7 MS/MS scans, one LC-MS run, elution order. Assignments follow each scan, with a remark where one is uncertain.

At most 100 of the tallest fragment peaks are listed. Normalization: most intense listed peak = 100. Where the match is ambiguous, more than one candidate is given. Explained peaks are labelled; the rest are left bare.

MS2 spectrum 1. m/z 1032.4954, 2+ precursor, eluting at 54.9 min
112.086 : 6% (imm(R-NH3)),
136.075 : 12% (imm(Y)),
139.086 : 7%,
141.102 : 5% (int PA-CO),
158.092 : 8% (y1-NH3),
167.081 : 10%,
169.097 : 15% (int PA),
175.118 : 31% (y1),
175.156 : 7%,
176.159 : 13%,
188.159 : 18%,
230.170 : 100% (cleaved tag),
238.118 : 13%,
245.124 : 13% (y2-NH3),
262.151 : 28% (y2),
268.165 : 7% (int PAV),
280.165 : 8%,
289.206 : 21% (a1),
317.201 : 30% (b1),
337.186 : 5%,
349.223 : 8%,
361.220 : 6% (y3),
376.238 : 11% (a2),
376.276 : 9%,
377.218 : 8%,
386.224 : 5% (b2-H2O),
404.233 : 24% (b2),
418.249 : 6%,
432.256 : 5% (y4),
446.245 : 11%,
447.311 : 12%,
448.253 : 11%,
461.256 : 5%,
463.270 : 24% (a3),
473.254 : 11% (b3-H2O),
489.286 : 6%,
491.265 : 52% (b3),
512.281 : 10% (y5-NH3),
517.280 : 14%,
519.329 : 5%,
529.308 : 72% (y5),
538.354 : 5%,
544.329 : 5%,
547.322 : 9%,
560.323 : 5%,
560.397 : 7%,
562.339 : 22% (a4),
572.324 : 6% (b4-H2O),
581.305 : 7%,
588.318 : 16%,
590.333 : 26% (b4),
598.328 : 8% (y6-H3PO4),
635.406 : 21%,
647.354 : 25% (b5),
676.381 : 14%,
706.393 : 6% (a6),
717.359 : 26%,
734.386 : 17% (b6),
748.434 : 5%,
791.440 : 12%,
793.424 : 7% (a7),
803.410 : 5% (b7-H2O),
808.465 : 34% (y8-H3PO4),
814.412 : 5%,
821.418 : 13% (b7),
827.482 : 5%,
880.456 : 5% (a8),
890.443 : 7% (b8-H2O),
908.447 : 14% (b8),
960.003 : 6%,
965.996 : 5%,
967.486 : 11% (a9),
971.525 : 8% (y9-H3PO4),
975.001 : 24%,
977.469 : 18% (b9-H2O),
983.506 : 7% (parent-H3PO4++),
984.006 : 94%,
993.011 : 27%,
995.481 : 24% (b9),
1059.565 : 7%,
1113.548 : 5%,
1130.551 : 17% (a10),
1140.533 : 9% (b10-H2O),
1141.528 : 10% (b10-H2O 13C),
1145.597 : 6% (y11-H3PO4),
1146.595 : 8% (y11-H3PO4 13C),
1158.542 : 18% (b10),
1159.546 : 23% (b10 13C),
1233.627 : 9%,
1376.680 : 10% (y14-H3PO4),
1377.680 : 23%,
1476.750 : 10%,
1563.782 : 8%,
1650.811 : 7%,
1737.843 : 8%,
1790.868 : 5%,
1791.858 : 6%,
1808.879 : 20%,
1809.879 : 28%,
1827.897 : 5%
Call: (tmt)-SSSVGSSSSYPIS(ph)PAVSR (confidence 99%)
Modified residues: a TMT 6/10/11-plex tag on the N-terminus and phosphorylation on S13
Calculated mass: 2062.9775 Da
Matched intensity: 58%
Bond coverage: 15 of 17
Source protein: Plectin (PLEC, Q15149)
Order taken from the database: P11-S13

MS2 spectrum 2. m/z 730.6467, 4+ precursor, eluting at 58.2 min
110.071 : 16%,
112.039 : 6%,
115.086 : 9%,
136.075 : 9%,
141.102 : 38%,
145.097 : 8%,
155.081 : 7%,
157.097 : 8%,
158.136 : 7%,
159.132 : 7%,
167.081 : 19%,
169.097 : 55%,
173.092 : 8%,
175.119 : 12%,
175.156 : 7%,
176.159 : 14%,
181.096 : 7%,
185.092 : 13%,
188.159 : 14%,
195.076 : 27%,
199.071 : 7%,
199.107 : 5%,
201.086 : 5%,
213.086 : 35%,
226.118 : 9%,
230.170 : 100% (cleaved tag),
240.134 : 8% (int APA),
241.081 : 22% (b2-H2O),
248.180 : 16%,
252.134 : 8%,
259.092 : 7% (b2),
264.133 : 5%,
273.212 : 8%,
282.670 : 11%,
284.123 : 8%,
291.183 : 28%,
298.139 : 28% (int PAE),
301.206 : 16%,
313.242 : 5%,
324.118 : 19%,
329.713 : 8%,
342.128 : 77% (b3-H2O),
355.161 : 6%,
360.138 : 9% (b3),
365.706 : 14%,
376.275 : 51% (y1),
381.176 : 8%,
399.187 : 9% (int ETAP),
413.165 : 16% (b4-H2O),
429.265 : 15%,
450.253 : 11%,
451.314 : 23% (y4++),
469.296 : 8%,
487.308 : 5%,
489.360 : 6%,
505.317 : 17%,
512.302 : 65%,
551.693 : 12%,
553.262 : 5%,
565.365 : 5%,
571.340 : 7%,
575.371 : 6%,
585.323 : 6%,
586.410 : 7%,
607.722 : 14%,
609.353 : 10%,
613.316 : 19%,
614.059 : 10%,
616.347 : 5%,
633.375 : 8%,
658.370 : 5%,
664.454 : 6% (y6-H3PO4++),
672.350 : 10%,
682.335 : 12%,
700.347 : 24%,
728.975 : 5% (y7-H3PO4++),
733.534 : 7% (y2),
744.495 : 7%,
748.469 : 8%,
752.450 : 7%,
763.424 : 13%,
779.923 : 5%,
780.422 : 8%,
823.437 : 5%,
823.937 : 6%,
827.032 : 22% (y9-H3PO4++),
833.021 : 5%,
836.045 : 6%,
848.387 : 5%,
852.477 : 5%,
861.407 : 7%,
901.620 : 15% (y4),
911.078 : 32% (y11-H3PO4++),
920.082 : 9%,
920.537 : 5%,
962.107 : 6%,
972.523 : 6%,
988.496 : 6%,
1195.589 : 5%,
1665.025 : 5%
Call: (ac)-SETAPAETATPAPVEK(tmt)S(ph)PAK(tmt)K(tmt) (confidence 90%)
Modified residues: acetylation on the N-terminus, a TMT 6/10/11-plex tag on K16, phosphorylation on S17, a TMT 6/10/11-plex tag on K20 and a TMT 6/10/11-plex tag on K21
Calculated mass: 2918.5611 Da
Matched intensity: 32%
Bond coverage: 5 of 20
Source protein: Histone H1.5 (H1-5, P16401)
Order taken from the database: S1-E2, A4-S17, P18-A19

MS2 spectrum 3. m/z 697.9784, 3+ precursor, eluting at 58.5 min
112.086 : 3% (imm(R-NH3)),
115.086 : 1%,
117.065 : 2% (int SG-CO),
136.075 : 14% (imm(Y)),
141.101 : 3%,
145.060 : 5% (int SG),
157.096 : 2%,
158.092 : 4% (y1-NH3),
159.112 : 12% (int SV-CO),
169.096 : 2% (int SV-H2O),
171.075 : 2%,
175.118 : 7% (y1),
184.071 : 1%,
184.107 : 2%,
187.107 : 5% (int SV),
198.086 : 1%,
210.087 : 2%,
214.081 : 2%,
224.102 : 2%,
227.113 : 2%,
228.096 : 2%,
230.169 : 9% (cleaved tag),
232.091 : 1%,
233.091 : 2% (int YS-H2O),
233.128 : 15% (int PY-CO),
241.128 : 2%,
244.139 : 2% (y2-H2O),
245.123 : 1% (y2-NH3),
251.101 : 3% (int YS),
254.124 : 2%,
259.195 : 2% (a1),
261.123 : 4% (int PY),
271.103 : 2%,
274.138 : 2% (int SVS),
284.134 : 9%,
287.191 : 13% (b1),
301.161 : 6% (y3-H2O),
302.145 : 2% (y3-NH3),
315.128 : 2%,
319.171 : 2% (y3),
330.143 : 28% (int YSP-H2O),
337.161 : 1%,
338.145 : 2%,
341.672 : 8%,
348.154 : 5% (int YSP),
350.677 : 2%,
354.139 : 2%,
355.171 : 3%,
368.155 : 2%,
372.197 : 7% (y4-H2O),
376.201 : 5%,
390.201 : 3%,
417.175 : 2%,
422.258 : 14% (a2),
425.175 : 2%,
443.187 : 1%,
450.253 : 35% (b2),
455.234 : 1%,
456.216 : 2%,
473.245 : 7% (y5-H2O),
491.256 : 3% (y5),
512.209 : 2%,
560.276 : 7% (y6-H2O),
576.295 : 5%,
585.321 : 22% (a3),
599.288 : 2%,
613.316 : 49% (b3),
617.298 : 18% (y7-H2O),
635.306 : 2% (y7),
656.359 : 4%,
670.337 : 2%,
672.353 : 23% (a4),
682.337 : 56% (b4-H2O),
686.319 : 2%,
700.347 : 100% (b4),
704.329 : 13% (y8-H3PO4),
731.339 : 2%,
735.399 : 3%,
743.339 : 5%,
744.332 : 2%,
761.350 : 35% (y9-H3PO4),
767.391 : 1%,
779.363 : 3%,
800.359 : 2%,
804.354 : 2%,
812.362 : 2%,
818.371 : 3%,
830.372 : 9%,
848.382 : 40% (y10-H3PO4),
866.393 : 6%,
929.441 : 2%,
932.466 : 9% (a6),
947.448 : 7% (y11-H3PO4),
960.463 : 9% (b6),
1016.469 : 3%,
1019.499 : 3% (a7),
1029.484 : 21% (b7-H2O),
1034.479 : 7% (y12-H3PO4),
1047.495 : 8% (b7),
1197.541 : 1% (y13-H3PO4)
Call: (tmt)-GYYSPYSVSGS(ph)GSTAGSR (confidence 60%); (tmt)-GYYSPYSVSGSGS(ph)TAGSR (confidence 30%); (tmt)-GYYSPYSVS(ph)GSGSTAGSR (confidence 10%)
These differ only in where the modification sits.
Source protein: Plectin (PLEC, Q15149)

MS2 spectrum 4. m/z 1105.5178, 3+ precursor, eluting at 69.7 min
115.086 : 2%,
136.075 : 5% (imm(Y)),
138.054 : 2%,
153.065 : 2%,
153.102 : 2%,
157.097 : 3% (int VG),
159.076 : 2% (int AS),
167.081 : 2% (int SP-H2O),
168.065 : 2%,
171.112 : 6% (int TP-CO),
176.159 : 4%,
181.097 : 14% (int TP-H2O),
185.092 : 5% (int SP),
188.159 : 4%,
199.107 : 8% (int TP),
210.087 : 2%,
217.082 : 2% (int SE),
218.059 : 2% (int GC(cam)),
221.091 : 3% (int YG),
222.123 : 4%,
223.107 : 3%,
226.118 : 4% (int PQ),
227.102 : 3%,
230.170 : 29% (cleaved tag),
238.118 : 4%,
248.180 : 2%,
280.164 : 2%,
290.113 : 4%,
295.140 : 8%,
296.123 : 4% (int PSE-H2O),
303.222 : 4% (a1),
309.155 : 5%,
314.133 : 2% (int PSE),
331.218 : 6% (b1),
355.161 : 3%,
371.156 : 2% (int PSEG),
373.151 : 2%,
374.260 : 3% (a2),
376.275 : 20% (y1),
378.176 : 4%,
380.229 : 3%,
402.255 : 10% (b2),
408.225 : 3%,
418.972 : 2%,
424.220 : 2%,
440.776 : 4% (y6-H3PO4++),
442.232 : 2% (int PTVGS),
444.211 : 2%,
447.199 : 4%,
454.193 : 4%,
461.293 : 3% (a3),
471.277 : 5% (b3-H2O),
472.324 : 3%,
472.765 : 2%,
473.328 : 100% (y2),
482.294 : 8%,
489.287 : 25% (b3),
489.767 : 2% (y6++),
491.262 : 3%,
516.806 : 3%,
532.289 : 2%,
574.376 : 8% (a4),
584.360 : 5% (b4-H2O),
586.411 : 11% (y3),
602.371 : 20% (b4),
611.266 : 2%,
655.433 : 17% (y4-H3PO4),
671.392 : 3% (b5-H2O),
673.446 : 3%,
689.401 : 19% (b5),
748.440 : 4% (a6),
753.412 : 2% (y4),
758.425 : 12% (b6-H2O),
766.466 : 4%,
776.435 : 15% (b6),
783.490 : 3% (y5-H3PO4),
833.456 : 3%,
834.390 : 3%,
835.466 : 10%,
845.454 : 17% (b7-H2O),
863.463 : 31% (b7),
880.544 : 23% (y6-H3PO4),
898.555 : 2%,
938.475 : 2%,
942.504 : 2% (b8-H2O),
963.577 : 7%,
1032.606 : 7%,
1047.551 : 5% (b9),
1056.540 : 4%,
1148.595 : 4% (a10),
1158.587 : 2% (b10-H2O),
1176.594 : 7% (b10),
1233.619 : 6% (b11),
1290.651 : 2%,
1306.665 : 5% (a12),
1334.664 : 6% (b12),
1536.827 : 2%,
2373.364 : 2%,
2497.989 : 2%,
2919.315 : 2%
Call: (tmt)-TASISSSPSEGTPTVGSYGC(cam)T(ph)PQS(ph)LPK(tmt) (confidence 55%); (tmt)-TASISSSPSEGTPTVGSY(ph)GC(cam)TPQS(ph)LPK(tmt) (confidence 15%); (tmt)-TASISSSPSEGTPTVGS(ph)YGC(cam)TPQS(ph)LPK(tmt) (confidence 15%); (tmt)-TASISSSPSEGTPT(ph)VGSYGC(cam)TPQS(ph)LPK(tmt) (confidence 5%)
These differ only in where the modification sits.
Source protein: La-related protein 1 (LARP1, Q6PKG0)

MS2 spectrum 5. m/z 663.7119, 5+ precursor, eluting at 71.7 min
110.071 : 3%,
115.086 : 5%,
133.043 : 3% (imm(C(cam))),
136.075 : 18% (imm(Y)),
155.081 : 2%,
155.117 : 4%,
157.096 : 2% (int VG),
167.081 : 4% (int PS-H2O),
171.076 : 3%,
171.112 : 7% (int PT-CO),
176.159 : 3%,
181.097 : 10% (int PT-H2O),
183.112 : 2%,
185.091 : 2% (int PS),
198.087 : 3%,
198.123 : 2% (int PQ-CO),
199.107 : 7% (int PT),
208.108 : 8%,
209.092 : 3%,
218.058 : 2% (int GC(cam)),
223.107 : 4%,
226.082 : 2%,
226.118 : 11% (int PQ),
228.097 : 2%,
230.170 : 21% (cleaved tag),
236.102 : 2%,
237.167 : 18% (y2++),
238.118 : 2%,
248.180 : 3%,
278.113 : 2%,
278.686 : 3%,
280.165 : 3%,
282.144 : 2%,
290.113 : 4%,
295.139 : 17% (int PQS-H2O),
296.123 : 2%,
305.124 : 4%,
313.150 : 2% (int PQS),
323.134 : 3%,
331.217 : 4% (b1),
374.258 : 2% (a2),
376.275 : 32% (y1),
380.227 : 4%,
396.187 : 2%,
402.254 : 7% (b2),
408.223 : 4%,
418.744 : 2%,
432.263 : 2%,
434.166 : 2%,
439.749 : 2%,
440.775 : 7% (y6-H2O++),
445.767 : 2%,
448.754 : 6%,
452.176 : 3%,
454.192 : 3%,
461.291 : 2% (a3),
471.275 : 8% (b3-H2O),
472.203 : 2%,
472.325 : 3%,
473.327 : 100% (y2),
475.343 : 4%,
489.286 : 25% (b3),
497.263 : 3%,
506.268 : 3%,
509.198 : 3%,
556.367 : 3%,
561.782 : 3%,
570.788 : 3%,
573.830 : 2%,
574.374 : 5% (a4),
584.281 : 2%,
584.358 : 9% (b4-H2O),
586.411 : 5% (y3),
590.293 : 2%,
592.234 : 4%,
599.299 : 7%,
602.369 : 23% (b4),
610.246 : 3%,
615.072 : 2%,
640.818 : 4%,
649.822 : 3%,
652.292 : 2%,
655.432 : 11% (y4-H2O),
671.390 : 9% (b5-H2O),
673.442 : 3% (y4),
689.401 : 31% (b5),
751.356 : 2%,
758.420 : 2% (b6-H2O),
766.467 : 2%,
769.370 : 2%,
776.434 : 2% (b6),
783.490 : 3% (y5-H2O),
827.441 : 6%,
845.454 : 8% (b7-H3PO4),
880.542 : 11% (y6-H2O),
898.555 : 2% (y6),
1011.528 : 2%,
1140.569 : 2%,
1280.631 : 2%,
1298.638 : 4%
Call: (tmt)-TASISSS(ph)PSEGT(ph)PTVGSYGC(cam)TPQSLPK(tmt) (confidence 25%); (tmt)-TASISSS(ph)PSEGTPTVGSYGC(cam)TPQS(ph)LPK(tmt) (confidence 15%); (tmt)-TASISSS(ph)PSEGTPTVGSYGC(cam)T(ph)PQSLPK(tmt) (confidence 15%); (tmt)-TASISSS(ph)PS(ph)EGTPTVGSYGC(cam)TPQSLPK(tmt) (confidence 5%); another sequence or form (confidence 40%)
These differ only in where the modification sits.

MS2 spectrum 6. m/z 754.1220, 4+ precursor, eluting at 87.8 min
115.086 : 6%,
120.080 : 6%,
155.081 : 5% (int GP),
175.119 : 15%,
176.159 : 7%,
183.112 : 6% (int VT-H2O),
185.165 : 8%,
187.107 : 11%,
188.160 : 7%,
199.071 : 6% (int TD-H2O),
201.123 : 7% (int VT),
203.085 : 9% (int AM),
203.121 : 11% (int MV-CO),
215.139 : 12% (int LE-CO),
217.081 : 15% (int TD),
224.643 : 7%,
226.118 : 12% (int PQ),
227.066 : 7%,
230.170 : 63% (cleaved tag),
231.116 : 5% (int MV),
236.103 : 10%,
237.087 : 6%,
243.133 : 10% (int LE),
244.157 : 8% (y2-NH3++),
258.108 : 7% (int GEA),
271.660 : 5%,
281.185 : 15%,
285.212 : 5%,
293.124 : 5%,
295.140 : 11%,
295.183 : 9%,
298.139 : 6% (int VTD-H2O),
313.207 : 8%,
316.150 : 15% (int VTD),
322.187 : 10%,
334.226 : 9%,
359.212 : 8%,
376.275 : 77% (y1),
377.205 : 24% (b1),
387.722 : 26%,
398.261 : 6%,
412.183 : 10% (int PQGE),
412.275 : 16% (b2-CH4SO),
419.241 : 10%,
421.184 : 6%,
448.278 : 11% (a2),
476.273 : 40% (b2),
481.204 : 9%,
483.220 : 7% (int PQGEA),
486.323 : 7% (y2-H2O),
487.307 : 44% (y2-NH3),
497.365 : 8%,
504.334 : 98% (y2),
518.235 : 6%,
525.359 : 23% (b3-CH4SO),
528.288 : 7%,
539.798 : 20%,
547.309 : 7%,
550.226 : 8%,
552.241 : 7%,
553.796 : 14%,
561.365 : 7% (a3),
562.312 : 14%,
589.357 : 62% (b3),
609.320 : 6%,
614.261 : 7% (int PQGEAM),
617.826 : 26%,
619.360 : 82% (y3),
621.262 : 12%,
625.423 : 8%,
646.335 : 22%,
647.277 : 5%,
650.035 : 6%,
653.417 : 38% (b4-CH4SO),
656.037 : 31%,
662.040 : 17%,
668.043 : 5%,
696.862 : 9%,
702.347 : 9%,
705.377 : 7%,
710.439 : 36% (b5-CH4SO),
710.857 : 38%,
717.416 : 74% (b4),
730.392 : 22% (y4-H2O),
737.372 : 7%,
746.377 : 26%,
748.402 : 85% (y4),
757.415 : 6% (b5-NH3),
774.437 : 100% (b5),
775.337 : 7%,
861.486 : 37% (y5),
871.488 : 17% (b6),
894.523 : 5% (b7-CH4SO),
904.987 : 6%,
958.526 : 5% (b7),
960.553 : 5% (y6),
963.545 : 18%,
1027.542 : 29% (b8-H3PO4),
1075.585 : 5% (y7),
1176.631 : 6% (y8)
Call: (tmt)-M(ox)VIQGPSS(ph)PQGEAMVTDVLEDQK(tmt) (confidence 95%); (tmt)-M(ox)VIQGPS(ph)SPQGEAMVTDVLEDQK(tmt) (confidence 5%)
These differ only in where the modification sits.
Modified residues: a TMT 6/10/11-plex tag on the N-terminus, oxidation on M1, phosphorylation on S8 and a TMT 6/10/11-plex tag on K23
Calculated mass: 3012.4591 Da
Matched intensity: 67%
Bond coverage: 15 of 22
Source protein: TP53-binding protein 1 (TP53BP1, Q12888)
Order taken from the database: S8-V15

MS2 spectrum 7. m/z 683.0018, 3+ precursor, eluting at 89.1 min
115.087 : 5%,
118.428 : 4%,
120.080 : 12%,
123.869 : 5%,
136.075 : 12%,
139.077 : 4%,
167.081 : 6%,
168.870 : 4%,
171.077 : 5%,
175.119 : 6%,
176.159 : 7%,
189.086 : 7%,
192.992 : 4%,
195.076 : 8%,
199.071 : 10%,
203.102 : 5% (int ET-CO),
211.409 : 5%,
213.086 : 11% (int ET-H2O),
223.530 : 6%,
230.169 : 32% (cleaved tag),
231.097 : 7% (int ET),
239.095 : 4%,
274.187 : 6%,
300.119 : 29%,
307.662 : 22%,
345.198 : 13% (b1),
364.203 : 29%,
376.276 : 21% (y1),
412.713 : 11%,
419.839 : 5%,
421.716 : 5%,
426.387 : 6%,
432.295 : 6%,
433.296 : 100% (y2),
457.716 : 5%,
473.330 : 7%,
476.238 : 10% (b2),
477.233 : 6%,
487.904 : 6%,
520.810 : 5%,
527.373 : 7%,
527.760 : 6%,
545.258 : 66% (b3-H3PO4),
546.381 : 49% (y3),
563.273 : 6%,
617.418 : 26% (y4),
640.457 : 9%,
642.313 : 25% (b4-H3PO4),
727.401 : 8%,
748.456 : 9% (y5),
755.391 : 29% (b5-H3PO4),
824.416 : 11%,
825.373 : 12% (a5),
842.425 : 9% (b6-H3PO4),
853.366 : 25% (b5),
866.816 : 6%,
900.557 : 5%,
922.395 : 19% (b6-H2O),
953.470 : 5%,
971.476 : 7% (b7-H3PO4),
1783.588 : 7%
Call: (tmt)-DMS(ph)PLSETEMALGK(tmt) (confidence 99%)
Modified residues: a TMT 6/10/11-plex tag on the N-terminus, phosphorylation on S3 and a TMT 6/10/11-plex tag on K14
Calculated mass: 2045.9820 Da
Matched intensity: 59%
Bond coverage: 8 of 13
Source protein: Microtubule-associated protein 4 (MAP4, P27816)
Order taken from the database: S3-L5, S6-E9

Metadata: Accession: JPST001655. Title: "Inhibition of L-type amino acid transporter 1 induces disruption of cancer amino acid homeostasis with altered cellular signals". The analysed material came from Homo sapiens. Conditions of this sample: material: biliary tract cancer cells; strain: KKU-213; time: 30 min; extract: Fe(III)-IMAC phosphopeptide enrichment. Enzyme: trypsin. Spectra from Q Exactive.